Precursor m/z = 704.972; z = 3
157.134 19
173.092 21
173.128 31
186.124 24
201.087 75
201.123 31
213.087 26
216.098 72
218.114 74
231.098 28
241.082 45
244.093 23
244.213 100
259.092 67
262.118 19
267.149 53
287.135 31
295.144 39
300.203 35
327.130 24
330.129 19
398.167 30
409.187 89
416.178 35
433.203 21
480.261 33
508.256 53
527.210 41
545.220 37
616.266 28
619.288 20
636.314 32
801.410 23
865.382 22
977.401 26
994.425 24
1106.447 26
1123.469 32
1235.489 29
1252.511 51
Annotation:
218.11 → y2
433.20 → y4
295.14 → b2
409.19 → b3
508.26 → b4
636.31 → b5
865.38 → b7
994.43 → b8
1123.47 → b9
1252.51 → b10
201.09 → y2-NH3
416.18 → y4-NH3
545.22 → y5-NH3
619.29 → b5-NH3
977.40 → b8-NH3
1106.45 → b9-NH3
1235.49 → b10-NH3
267.15 → a2
480.26 → a4
213.09 → ET-H2O internal
216.10 → TN internal
231.10 → ET internal
241.08 → EE-H2O internal
259.09 → EE internal
262.12 → FN internal
287.14 → TNA internal
330.13 → AEE internal
Potential peptides:
1. FFNVQNDEEEVAEETNAQ [99%]
Calculated mass: 2111.8920 Da; Matched intensity: 71%; Bond coverage: 10 of 17; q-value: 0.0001; Taxon: Entamoeba histolytica; Precursor neutral mass: 2111.894 Da

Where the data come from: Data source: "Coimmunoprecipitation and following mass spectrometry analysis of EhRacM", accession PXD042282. The sample is from Entamoeba histolytica HM-1:IMSS. Conditions of this sample: strain: HM-1:IMSS; material: trophozoites; genotype: empty vector (pEhEx-HA mock); treatment: DSP crosslinking; medium: BIS medium; extract: anti-HA co-immunoprecipitation eluate. Proteolysis was carried out with trypsin. The mass spectrometer used for acquisition was Orbitrap Fusion Lumos.